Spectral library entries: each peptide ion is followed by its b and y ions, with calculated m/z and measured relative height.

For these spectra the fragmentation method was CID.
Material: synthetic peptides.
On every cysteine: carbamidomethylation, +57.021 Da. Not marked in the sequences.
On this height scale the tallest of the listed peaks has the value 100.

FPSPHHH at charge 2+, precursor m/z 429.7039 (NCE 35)
[156.077] 52 "y1"
[245.128] 23 "b2"
[264.127] 7 "y4^2+"
[283.640] 3 "b5^2+"
[293.136] 21 "y2"
[307.643] 55 "y5^2+"
[332.160] 22 "b3"
[352.169] 42 "b6^2+"
[356.170] 100 "y6^2+"
[429.213] 3 "b4"
[527.247] 43 "y4"
[566.272] 67 "b5"
[614.279] 54 "y5"
[703.331] 51 "b6"
[711.332] 7 "y6"

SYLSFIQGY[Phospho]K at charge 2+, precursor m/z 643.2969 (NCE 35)
[251.103] 30 "b2"
[364.187] 18 "b3"
[390.142] 4 "y2"
[418.191] 2 "y6^2+"
[447.164] 36 "y3"
[451.219] 9 "b4"
[518.249] 46 "y8^2+"
[575.223] 16 "y4"
[598.287] 7 "b5"
[599.781] 9 "y9^2+"
[688.307] 36 "y5"
[711.371] 11 "b6"
[835.375] 38 "y6"
[839.430] 12 "b7"
[896.451] 2 "b8"
[922.407] 100 "y7"
[1035.491] 59 "y8"
[1139.481] 6 "b9"

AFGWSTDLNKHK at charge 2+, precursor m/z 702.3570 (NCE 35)
[219.113] 4 "b2"
[276.134] 9 "b3"
[284.172] 20 "y2"
[412.267] 7 "y3"
[462.214] 17 "b4"
[471.754] 6 "y8^2+"
[526.310] 13 "y4"
[549.246] 7 "b5"
[560.775] 2 "b10^2+"
[564.793] 20 "y9^2+"
[593.304] 93 "y10^2+"
[629.304] 26 "b11^2+"
[639.394] 44 "y5"
[650.293] 2 "b6"
[666.838] 17 "y11^2+"
[754.421] 19 "y6"
[765.320] 15 "b7"
[855.468] 35 "y7"
[878.404] 11 "b8"
[942.500] 100 "y8"
[992.447] 7 "b9"
[1120.542] 19 "b10"
[1128.580] 6 "y9"
[1185.601] 19 "y10"
[1257.601] 7 "b11"

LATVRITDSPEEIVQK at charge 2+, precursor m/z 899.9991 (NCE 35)
[275.171] 3 "y2"
[374.240] 9 "y3"
[385.245] 2 "b4"
[479.272] 2 "b9^2+"
[487.324] 11 "y4"
[522.764] 3 "y9^2+"
[527.798] 36 "b10^2+"
[541.346] 7 "b5"
[573.288] 1 "y10^2+"
[592.320] 3 "b11^2+"
[616.366] 11 "y5"
[629.830] 5 "y11^2+"
[654.430] 10 "b6"
[656.841] 23 "b12^2+"
[707.880] 1 "y12^2+"
[713.383] 6 "b13^2+"
[745.409] 4 "y6"
[755.477] 10 "b7"
[757.415] 5 "y13^2+"
[762.917] 5 "b14^2+"
[807.938] 7 "y14^2+"
[826.946] 88 "b15^2+"
[842.462] 40 "y7"
[843.457] 11 "y15^2+"
[870.504] 100 "b8"
[929.494] 73 "y8"
[957.536] 17 "b9"
[1044.521] 6 "y9"
[1054.589] 2 "b10"
[1145.568] 9 "y10"
[1183.632] 12 "b11"
[1258.652] 3 "y11"
[1312.674] 26 "b12"
[1425.758] 17 "b13"
[1524.827] 25 "b14"
[1652.885] 7 "b15"

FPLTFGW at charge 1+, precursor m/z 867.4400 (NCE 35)
[245.128] 2 "b2"
[262.119] 19 "y2"
[358.213] 26 "b3"
[409.187] 13 "y3"
[459.260] 97 "b4"
[510.235] 49 "y4"
[606.329] 100 "b5"
[623.319] 11 "y5"
[663.350] 87 "b6"
[720.372] 60 "y6"

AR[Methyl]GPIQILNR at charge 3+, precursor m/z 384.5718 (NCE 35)
[175.119] 1 "y1"
[198.621] 1 "b4^2+"
[201.627] 2 "y3^2+"
[242.161] 2 "b2"
[255.163] 10 "b5^2+"
[258.169] 16 "y4^2+"
[289.162] 17 "y2"
[299.183] 1 "b3"
[319.193] 100 "b6^2+"
[322.198] 19 "y5^2+"
[375.735] 66 "b7^2+"
[378.740] 1 "y6^2+"
[402.246] 51 "y3"
[432.277] 16 "b8^2+"
[455.777] 1 "y8^2+"
[509.319] 16 "b5"
[515.330] 74 "y4"
[637.378] 14 "b6"
[643.389] 6 "y5"
[750.462] 2 "b7"

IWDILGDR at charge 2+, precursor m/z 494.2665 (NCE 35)
[175.119] 1 "y1"
[290.146] 2 "y2"
[300.171] 34 "b2"
[347.167] 30 "y3"
[415.198] 18 "b3"
[437.725] 3 "y7^2+"
[460.251] 24 "y4"
[528.282] 13 "b4"
[573.336] 15 "y5"
[641.366] 17 "b5"
[688.362] 100 "y6"
[698.387] 2 "b6"
[813.414] 1 "b7"
[874.442] 9 "y7"

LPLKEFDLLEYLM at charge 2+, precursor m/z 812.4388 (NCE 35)
[263.142] 6 "y2"
[324.228] 3 "b3"
[426.206] 6 "y3"
[452.323] 3 "b4"
[535.318] 2 "b9^2+"
[555.248] 7 "y4"
[581.366] 4 "b5"
[599.840] 17 "b10^2+"
[650.828] 3 "y10^2+"
[668.332] 9 "y5"
[681.371] 100 "b11^2+"
[707.370] 1 "y11^2+"
[728.434] 17 "b6"
[737.913] 37 "b12^2+"
[755.897] 6 "y12^2+"
[781.416] 6 "y6"
[843.461] 17 "b7"
[896.443] 2 "y7"
[956.545] 24 "b8"
[1043.512] 1 "y8"
[1069.629] 39 "b9"
[1172.554] 1 "y9"
[1198.672] 40 "b10"
[1300.649] 2 "y10"
[1361.735] 36 "b11"
[1413.733] 1 "y11"
[1474.819] 3 "b12"

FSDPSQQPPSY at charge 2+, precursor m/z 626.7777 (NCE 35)
[350.135] 2 "b3"
[366.166] 4 "y3"
[447.187] 1 "b4"
[463.219] 100 "y4"
[534.219] 2 "b5"
[591.277] 32 "y5"
[662.278] 35 "b6"
[719.336] 1 "y6"
[790.337] 84 "b7"
[806.368] 1 "y7"
[887.389] 2 "b8"
[903.421] 4 "y8"
[1071.474] 3 "b10"

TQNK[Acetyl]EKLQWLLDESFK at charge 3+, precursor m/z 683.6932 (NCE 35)
[230.114] 6 "b2"
[294.181] 1 "y2"
[381.213] 3 "y3"
[442.745] 3 "b7^2+"
[506.775] 7 "b8^2+"
[510.256] 9 "y4"
[514.262] 5 "b4"
[519.269] 5 "y8^2+"
[583.298] 2 "y9^2+"
[599.814] 11 "b9^2+"
[625.283] 18 "y5"
[639.840] 3 "y10^2+"
[643.305] 7 "b5"
[656.356] 17 "b10^2+"
[703.888] 7 "y11^2+"
[712.898] 3 "b11^2+"
[738.367] 35 "y6"
[768.409] 13 "y12^2+"
[770.412] 5 "b12^2+"
[771.400] 4 "b6"
[834.933] 2 "b13^2+"
[851.451] 21 "y7"
[853.462] 15 "y13^2+"
[878.449] 2 "b14^2+"
[884.484] 7 "b7"
[910.483] 100 "y14^2+"
[1012.542] 5 "b8"
[1037.530] 19 "y8"
[1165.589] 2 "y9"
[1198.621] 1 "b9"

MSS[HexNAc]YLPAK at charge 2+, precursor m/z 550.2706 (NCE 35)
[214.647] 1 "y4^2+"
[218.150] 5 "y2"
[219.080] 45 "b2"
[296.179] 1 "y5^2+"
[315.203] 100 "y3"
[428.287] 27 "y4"
[441.234] 5 "y6^2+"
[484.750] 12 "y7^2+"
[509.191] 13 "b3"
[591.350] 31 "y5"
[672.255] 9 "b4"
[785.339] 16 "b5"
[881.461] 42 "y6"
[882.391] 15 "b6"
[953.428] 6 "b7"
[968.494] 35 "y7"

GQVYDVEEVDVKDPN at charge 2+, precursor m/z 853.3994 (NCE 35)
[285.156] 4 "b3"
[345.140] 27 "y3"
[448.219] 3 "b4"
[458.225] 8 "y8^2+"
[473.235] 85 "y4"
[522.746] 1 "y9^2+"
[563.246] 7 "b5"
[572.304] 27 "y5"
[629.794] 4 "y11^2+"
[662.314] 18 "b6"
[681.333] 19 "b12^2+"
[687.331] 69 "y6"
[711.325] 11 "y12^2+"
[738.846] 48 "b13^2+"
[760.859] 22 "y13^2+"
[786.399] 73 "y7"
[787.373] 100 "b14^2+"
[791.357] 21 "b7"
[824.889] 7 "y14^2+"
[915.442] 21 "y8"
[920.400] 23 "b8"
[1019.468] 60 "b9"
[1044.484] 34 "y9"
[1134.495] 18 "b10"
[1143.553] 19 "y10"
[1233.563] 99 "b11"
[1258.580] 18 "y11"
[1361.658] 33 "b12"
[1421.643] 16 "y12"
[1476.685] 89 "b13"
[1520.712] 3 "y13"